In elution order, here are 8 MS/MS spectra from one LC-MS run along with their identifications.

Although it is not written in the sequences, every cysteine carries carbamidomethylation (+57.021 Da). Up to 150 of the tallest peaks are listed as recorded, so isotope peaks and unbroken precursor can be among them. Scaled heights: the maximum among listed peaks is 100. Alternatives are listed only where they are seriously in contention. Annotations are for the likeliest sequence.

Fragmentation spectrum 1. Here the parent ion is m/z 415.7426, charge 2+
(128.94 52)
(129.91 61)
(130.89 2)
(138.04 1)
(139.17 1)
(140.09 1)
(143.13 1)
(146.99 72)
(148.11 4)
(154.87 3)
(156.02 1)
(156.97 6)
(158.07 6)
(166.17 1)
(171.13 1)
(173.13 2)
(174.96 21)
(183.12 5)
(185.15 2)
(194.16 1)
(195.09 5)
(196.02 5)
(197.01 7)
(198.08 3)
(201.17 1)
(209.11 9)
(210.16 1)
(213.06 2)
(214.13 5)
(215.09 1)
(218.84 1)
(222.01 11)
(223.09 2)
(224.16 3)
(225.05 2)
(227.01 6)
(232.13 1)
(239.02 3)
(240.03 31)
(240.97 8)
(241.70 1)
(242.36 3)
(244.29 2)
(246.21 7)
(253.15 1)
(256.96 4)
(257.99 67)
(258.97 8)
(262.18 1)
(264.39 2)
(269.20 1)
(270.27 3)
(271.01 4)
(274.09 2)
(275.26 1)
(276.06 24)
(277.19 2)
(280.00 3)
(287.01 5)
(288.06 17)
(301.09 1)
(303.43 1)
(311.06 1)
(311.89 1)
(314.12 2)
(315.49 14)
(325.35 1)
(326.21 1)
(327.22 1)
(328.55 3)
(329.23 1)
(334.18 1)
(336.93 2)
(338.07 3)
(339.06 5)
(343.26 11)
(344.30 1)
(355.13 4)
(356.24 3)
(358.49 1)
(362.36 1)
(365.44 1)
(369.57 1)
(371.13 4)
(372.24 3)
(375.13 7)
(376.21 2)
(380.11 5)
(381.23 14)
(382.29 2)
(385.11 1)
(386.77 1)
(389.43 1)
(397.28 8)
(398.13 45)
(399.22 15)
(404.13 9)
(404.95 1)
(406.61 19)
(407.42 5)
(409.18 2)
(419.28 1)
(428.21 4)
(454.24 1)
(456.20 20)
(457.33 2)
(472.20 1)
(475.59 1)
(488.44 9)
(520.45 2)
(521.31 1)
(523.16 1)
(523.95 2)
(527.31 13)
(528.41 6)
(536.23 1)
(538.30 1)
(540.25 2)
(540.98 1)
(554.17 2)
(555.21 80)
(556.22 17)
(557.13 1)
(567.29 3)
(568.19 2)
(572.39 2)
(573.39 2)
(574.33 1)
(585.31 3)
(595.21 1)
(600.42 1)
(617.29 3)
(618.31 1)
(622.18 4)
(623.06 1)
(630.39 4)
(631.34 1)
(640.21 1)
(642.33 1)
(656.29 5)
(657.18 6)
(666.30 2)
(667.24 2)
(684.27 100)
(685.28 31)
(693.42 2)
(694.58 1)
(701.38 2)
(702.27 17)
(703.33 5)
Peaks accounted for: 146.99 is y1+ | 276.06 is y2+ | 375.13 is y3+ | 617.29 is y5+ | 214.13 is b2+ | 456.20 is b4+ | 555.21 is b5+ | 684.27 is b6+ | 128.94 is y1-H2O+ | 197.01 is b2-NH3+ | 406.61 is parent-H2O++ | 376.21 is y3+ iso1 | 457.33 is b4+ iso1 | 556.22 is b5+ iso1 | 618.31 is y5+ iso1 | 685.28 is b6+ iso1
Candidates, best first:
  GRELVEK: 0.85
Calculated mass: 829.4658 Da

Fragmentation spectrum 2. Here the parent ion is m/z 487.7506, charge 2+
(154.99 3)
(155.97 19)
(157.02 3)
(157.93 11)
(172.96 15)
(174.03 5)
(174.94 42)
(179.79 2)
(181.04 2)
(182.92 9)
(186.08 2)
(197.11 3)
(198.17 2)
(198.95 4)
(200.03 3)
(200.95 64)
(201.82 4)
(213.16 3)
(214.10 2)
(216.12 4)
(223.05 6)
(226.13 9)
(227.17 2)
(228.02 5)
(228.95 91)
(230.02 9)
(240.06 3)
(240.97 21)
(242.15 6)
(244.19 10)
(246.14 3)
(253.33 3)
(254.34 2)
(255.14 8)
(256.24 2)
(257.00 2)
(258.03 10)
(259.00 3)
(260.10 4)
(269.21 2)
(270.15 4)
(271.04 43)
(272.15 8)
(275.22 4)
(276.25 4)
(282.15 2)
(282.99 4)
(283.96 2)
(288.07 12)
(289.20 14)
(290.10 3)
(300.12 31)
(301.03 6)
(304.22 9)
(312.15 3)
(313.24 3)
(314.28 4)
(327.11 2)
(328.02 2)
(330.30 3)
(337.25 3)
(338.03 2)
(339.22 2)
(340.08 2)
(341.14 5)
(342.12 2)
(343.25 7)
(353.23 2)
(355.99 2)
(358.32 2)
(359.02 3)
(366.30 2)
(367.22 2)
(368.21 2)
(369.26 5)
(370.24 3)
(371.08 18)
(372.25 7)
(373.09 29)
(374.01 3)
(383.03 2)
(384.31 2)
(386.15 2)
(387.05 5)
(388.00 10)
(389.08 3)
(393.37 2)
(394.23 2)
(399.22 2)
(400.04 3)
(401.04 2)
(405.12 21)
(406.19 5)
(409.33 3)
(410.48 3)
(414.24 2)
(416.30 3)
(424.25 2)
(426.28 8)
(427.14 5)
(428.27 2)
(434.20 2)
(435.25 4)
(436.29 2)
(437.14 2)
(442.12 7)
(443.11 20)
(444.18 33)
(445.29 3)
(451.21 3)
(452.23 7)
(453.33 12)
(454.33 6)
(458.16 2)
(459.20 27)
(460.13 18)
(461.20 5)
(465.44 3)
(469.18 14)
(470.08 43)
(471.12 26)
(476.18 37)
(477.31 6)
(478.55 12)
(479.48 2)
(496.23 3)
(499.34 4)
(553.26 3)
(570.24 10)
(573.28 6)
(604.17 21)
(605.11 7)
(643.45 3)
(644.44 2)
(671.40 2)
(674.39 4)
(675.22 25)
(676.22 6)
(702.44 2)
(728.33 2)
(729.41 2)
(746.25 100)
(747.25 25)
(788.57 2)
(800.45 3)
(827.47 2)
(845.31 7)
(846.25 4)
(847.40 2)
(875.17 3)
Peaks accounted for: 174.94 is y1+ | 405.12 is y3+ | 476.18 is y4+ | 604.17 is y5+ | 675.22 is y6+ | 746.25 is y7+ | 228.95 is b2+ | 300.12 is b3+ | 371.08 is b4+ | 570.24 is b6+ | 157.93 is y1-NH3+ | 387.05 is y3-H2O+ | 388.00 is y3-NH3+ | 200.95 is a2+ | 478.55 is parent-H2O++ | 389.08 is y3-NH3+ iso1 | 406.19 is y3+ iso1 | 477.31 is y4+ iso1 | 605.11 is y5+ iso1 | 676.22 is y6+ iso1 | 747.25 is y7+ iso1
Candidates, best first:
  VEAAQATER: 0.99
Calculated mass: 973.4829 Da

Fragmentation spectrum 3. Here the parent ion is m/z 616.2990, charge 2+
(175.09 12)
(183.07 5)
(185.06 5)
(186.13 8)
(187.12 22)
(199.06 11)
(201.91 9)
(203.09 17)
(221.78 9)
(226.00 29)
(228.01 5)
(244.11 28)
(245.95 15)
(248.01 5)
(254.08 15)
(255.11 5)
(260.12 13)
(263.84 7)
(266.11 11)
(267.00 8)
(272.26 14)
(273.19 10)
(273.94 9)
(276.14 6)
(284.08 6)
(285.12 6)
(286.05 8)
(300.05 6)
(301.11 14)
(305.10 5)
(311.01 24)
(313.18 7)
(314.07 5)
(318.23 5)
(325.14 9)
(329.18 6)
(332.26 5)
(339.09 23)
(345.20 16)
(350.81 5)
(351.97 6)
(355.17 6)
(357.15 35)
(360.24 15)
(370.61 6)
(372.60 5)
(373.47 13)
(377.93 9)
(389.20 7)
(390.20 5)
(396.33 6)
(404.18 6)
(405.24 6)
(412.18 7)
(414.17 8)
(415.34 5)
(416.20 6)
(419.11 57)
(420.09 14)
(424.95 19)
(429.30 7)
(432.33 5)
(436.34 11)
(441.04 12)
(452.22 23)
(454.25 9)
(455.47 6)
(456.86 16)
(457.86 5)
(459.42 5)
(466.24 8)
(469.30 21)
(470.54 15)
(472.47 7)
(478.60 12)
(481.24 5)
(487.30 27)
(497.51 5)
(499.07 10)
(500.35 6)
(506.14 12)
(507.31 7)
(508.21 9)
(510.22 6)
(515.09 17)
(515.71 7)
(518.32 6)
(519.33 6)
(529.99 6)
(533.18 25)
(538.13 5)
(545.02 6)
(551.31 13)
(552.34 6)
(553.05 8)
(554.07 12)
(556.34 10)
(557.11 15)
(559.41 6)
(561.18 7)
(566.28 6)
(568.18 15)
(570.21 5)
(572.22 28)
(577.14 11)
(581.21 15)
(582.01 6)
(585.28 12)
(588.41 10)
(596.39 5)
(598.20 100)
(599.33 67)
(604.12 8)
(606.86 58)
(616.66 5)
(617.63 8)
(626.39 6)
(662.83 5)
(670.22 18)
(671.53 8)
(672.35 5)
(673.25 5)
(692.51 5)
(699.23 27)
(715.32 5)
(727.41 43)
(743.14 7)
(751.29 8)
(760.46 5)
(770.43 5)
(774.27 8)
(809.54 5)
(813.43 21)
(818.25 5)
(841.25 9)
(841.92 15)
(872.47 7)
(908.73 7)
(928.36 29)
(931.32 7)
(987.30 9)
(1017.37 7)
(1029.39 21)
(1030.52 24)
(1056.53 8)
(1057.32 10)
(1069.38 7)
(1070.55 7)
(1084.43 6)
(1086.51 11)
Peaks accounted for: 419.11 is y3+ | 533.18 is y4+ | 670.22 is y5+ | 727.41 is y6+ | 841.25 is y7+ | 928.36 is y8+ | 1029.39 is y9+ | 203.09 is b2+ | 699.23 is b7+ | 813.43 is b8+ | 1057.32 is b10+ | 305.10 is y2-NH3+ | 185.06 is b2-H2O+ | 286.05 is b3-H2O+ | 276.14 is a3+ | 175.09 is y1+ or a2+ | 606.86 is parent-H2O++ | 420.09 is y3+ iso1
Candidates, best first:
  TTTSNGHNPFR: 0.99
Calculated mass: 1230.5741 Da

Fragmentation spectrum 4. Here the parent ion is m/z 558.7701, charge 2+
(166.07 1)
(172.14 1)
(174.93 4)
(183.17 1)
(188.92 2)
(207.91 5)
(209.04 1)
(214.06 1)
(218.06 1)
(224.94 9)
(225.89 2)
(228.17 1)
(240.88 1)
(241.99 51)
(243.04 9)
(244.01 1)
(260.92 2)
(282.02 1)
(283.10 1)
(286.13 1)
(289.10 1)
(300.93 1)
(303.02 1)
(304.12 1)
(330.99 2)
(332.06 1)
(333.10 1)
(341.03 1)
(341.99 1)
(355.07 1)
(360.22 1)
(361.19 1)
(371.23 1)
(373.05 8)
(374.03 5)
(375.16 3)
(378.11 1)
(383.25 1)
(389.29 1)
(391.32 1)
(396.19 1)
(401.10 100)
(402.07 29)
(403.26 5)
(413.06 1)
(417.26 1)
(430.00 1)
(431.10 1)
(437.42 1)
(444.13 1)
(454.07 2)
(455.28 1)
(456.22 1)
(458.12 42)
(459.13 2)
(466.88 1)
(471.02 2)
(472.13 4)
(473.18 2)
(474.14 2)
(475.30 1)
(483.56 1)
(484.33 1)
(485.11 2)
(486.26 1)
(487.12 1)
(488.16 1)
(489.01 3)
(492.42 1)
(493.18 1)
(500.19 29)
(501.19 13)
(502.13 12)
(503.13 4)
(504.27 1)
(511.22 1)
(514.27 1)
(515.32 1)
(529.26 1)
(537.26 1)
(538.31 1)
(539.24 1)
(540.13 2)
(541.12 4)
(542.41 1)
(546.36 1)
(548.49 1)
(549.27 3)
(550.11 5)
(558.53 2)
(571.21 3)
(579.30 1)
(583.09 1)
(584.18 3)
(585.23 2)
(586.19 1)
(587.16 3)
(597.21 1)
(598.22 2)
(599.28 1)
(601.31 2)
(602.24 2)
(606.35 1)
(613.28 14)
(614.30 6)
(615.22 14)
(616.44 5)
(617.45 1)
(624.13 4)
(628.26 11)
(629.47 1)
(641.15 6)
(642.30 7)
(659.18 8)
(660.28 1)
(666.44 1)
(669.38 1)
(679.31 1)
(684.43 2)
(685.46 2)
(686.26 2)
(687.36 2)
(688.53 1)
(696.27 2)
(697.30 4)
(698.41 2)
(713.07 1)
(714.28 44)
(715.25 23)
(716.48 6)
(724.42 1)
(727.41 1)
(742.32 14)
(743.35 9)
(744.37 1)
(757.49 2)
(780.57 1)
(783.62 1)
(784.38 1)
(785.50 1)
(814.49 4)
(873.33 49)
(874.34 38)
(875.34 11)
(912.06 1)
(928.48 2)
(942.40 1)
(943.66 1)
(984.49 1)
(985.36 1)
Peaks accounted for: 174.93 is y1+ | 458.12 is y3+ | 571.21 is y4+ | 628.26 is y5+ | 814.49 is y7+ | 489.01 is b5+ | 659.18 is b7+ | 471.02 is b5-H2O+ | 472.13 is b5-NH3+ | 641.15 is b7-H2O+ | 642.30 is b7-NH3+ | 459.13 is y3+ iso1 | 660.28 is b7+ iso1
Candidates, best first:
  GMNGEGLPWR: 0.90
Calculated mass: 1115.5182 Da

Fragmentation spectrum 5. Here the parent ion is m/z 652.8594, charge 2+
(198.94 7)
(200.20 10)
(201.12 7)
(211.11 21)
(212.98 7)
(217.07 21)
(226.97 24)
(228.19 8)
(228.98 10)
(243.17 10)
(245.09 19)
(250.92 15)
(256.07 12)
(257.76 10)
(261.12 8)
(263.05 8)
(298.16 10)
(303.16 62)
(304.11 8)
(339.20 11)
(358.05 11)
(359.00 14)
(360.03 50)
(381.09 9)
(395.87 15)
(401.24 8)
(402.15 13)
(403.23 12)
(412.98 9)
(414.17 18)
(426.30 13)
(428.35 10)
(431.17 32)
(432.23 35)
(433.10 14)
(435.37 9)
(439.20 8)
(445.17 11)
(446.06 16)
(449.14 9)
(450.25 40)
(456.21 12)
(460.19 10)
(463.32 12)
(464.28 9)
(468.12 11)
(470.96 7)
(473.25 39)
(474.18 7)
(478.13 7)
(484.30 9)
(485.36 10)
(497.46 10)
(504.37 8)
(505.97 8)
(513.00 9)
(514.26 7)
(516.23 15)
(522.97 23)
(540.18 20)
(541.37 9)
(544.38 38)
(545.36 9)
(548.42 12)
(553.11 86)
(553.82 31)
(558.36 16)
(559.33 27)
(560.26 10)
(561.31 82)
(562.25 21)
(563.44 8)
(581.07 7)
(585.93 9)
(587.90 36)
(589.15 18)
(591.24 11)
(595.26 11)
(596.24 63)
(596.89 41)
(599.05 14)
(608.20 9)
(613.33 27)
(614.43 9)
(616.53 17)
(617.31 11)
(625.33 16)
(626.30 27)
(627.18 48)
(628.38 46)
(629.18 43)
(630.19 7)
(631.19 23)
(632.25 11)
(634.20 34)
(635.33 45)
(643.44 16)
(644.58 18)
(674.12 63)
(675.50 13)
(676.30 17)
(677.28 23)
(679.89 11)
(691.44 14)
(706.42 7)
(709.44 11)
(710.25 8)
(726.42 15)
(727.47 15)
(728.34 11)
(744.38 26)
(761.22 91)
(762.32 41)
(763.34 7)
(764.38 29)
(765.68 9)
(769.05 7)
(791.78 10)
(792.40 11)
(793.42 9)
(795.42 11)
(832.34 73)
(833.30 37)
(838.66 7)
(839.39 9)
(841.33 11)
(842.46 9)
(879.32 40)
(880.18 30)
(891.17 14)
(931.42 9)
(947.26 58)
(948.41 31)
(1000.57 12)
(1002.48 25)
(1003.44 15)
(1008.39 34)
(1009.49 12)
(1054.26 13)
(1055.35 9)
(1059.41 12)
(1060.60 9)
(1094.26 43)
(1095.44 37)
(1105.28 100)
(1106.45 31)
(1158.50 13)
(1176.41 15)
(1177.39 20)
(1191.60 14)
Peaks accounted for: 303.16 is y3+ | 450.25 is y4+ | 691.44 is y6+ | 879.32 is y8+ | 1008.39 is y9+ | 1105.28 is y10+ | 553.11 is y10++ | 1176.41 is y11+ | 200.20 is b2+ | 426.30 is b4+ | 1002.48 is b9+ | 1059.41 is b10+ | 1158.50 is b11+ | 432.23 is y4-H2O+ | 596.24 is b6-H2O+ | 433.10 is y4-H2O+ iso1 | 1003.44 is b9+ iso1 | 1009.49 is y9+ iso1 | 1060.60 is b10+ iso1 | 1106.45 is y10+ iso1
Candidates, best first:
  KAPEGMQIFGVK: 0.98
Calculated mass: 1303.6958 Da

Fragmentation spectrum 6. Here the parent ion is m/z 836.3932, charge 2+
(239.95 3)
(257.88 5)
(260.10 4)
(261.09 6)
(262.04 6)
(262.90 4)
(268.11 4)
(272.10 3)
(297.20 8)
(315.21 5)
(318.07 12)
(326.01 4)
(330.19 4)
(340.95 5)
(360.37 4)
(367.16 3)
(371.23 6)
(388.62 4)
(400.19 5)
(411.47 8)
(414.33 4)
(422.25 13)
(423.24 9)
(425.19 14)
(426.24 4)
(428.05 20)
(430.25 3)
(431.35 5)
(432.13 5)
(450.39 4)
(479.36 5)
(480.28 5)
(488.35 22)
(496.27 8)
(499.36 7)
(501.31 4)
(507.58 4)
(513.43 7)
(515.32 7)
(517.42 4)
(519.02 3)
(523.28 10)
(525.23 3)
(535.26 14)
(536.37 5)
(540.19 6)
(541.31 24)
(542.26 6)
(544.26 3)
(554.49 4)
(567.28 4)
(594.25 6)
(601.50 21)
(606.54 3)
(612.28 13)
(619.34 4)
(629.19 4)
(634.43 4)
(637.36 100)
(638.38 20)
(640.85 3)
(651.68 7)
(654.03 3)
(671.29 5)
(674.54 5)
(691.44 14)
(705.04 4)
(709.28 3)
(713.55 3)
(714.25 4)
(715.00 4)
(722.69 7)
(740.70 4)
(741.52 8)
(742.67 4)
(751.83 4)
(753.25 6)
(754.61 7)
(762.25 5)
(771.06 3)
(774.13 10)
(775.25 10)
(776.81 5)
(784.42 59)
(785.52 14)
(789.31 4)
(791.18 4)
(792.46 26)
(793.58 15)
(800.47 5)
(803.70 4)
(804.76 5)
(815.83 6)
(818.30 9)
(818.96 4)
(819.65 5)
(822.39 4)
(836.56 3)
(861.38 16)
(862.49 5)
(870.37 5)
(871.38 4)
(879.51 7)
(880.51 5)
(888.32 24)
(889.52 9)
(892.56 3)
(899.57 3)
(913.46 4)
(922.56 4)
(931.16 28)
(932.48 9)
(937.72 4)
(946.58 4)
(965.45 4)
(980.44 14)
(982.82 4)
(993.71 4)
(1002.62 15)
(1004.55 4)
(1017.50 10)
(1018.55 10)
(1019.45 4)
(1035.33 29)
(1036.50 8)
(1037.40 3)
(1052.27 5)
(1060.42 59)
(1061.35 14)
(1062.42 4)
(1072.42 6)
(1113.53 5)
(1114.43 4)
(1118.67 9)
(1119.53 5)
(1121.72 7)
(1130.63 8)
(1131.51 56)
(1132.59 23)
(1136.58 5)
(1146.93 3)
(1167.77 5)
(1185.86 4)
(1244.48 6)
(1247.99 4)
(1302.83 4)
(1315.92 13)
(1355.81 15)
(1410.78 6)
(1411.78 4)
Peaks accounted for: 262.04 is y2+ | 425.19 is y3+ | 540.19 is y4+ | 637.36 is y5+ | 784.42 is y6+ | 931.16 is y7+ | 1060.42 is y8+ | 1131.51 is y9+ | 1244.48 is y10+ | 428.05 is b4+ | 541.31 is b5+ | 612.28 is b6+ | 741.52 is b7+ | 888.32 is b8+ | 1035.33 is b9+ | 913.46 is y7-H2O+ | 1113.53 is y9-H2O+ | 594.25 is b6-H2O+ | 870.37 is b8-H2O+ | 1017.50 is b9-H2O+ | 400.19 is a4+ | 523.28 is b5-H2O+ or y4-NH3+ | 426.24 is y3+ iso1 | 542.26 is b5+ iso1 | 638.38 is y5+ iso1 | 742.67 is b7+ iso1 | 785.52 is y6+ iso1 | 889.52 is b8+ iso1 | 1036.50 is b9+ iso1 | 1061.35 is y8+ iso1
Candidates, best first:
  LDQALAEM[+15.9949]FPDYSR: 0.99
Calculated mass: 1670.7610 Da

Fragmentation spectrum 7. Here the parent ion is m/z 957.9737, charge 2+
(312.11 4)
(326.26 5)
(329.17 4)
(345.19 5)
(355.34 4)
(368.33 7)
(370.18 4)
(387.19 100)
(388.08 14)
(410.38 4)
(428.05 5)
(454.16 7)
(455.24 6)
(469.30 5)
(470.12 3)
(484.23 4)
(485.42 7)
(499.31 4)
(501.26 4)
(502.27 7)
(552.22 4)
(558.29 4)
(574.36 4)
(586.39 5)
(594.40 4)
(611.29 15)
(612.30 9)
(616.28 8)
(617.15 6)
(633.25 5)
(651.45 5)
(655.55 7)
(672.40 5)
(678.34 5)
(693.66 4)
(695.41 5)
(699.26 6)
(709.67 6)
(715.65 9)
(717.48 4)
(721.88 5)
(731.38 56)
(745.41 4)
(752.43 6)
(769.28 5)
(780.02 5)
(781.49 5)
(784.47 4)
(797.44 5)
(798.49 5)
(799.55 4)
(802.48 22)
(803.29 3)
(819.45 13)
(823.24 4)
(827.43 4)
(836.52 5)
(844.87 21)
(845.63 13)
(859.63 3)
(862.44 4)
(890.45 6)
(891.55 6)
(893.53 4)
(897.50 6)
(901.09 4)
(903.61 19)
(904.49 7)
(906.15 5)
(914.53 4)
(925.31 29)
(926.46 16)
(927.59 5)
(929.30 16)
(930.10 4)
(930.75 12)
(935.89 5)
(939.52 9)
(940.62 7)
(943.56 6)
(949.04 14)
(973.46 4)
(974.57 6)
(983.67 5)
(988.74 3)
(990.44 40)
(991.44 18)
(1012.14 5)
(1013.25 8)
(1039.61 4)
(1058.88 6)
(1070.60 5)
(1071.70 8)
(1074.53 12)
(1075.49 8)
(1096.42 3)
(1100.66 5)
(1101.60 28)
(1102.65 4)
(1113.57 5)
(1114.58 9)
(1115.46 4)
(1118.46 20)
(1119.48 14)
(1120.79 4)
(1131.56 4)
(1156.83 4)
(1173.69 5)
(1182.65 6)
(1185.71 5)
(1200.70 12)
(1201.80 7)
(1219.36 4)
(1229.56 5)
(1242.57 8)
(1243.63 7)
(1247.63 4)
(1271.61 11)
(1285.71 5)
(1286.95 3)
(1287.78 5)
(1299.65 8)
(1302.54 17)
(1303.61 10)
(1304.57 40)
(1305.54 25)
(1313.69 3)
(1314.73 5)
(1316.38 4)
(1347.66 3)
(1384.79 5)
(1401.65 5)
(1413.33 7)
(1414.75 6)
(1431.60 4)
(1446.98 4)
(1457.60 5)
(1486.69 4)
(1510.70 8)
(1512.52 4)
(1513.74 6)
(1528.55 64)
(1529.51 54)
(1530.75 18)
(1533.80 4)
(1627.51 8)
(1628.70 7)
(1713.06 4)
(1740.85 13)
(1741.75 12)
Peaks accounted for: 387.19 is y3+ | 502.27 is y4+ | 616.28 is y5+ | 802.48 is y7+ | 903.61 is y8+ | 990.44 is y9+ | 1118.46 is y10+ | 1304.57 is y11+ | 731.38 is y12++ | 844.87 is y14++ | 611.29 is b5+ | 925.31 is b7+ | 1299.65 is b11+ | 1528.55 is b13+ | 1740.85 is b15+ | 370.18 is y3-NH3+ | 484.23 is y4-H2O+ | 973.46 is y9-NH3+ | 1096.42 is b9-NH3+ | 312.11 is a3+ | 769.28 is a6+ | 949.04 is parent-H2O++ | 388.08 is y3+ iso1 | 803.29 is y7+ iso1 | 904.49 is y8+ iso1 | 926.46 is b7+ iso1 | 991.44 is y9+ iso1 | 1119.48 is y10+ iso1 | 1305.54 is y11+ iso1 | 1529.51 is b13+ iso1 | 1741.75 is b15+ iso1
Candidates, best first:
  [-17.0265]-QDIDRWQSTSVNDVLR: 0.99
Calculated mass: 1913.9232 Da

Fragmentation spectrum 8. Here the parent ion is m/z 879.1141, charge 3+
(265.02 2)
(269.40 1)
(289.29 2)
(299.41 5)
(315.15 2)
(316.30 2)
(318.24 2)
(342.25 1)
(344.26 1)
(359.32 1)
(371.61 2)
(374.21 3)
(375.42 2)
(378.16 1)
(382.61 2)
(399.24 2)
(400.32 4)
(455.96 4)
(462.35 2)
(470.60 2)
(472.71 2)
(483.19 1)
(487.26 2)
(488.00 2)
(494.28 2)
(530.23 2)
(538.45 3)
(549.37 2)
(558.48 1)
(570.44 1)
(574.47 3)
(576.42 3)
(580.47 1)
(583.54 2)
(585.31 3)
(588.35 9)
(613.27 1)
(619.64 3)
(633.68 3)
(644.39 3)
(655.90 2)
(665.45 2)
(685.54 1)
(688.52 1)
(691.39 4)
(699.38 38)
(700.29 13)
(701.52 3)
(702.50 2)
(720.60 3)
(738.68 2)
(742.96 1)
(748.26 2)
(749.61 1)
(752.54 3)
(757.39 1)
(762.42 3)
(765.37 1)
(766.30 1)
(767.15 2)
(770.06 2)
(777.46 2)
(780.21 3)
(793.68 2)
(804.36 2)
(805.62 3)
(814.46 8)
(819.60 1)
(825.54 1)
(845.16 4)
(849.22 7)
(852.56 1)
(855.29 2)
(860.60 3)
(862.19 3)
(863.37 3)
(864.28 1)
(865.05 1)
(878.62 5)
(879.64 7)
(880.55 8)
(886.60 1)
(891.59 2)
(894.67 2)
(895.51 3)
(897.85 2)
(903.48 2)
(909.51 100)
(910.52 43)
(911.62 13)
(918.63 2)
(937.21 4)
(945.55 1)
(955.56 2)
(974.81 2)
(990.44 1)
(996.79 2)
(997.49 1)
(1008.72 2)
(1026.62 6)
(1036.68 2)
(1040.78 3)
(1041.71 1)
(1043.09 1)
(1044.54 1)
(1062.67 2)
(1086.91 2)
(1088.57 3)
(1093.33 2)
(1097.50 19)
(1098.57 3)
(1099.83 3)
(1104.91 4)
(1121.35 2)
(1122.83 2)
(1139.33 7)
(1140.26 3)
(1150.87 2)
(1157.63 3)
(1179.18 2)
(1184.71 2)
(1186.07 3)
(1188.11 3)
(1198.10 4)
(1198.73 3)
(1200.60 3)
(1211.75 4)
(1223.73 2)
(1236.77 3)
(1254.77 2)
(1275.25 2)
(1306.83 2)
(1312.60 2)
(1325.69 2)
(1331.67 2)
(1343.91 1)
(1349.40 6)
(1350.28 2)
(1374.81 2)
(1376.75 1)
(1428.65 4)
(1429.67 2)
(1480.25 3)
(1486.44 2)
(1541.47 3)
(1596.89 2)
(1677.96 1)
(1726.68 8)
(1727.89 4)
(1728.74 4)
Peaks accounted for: 699.38 is y6+ | 909.51 is y8+ | 1097.50 is y10+ | 1198.73 is y11+ | 720.60 is y13++ | 805.62 is y15++ | 1186.07 is y22++ | 1236.77 is y23++ | 1139.33 is b10+ | 1726.68 is b16+ | 585.31 is y5-NH3+ | 700.29 is y6+ iso1 | 910.52 is y8+ iso1 | 1098.57 is y10+ iso1 | 1140.26 is b10+ iso1
Candidates, best first:
  YTADDAEEMIGKLTGMPIPLNSLR: 0.99
Calculated mass: 2634.3033 Da

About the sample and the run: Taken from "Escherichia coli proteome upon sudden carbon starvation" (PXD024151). Biological source: Escherichia coli. Cells lysed in urea/SDS with bead beating, reduced, alkylated, S-trap trypsin digestion, C18 desalting; nano reversed-phase C18 LC, 150 min gradient, LTQ Orbitrap Elite data-dependent top-20 CID. Experimental condition: material: cells. Protease used: trypsin. Setup: LTQ Orbitrap Elite, CID. Fragment tolerance: 0.5 m/z.